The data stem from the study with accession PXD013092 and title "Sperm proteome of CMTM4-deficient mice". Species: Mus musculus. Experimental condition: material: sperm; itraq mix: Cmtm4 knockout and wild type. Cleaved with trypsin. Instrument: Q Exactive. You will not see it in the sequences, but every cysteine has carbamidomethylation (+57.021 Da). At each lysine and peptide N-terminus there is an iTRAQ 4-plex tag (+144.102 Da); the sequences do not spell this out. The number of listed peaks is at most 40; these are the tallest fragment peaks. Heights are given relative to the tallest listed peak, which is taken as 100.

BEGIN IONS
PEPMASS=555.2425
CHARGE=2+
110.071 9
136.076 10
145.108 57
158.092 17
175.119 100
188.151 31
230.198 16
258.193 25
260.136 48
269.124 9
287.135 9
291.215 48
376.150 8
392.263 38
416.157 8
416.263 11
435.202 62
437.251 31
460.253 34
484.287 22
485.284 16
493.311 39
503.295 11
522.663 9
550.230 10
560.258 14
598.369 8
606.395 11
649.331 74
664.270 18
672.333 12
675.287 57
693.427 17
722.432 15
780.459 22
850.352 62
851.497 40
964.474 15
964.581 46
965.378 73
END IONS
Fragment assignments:
- whole tag, 145.11
- y1-NH3, 158.09
- y1, 175.12
- b1, 260.14
- y2-NH3, 287.14
- WND internal, 416.16
- y3, 435.20
- y4, 550.23
- b3, 560.26
- y5, 664.27
- b4, 675.29
- y6, 850.35
Leading candidate: DWNDMER - 0.99
Mods: only the fixed ones
Molecular formula: C43[13C]3H68N13[15N]O16S
Calculated monoisotopic mass: 1108.4729 Da
Error: -2.2 ppm
Matched intensity: 40%
Residues the ladder does not order: M5-E6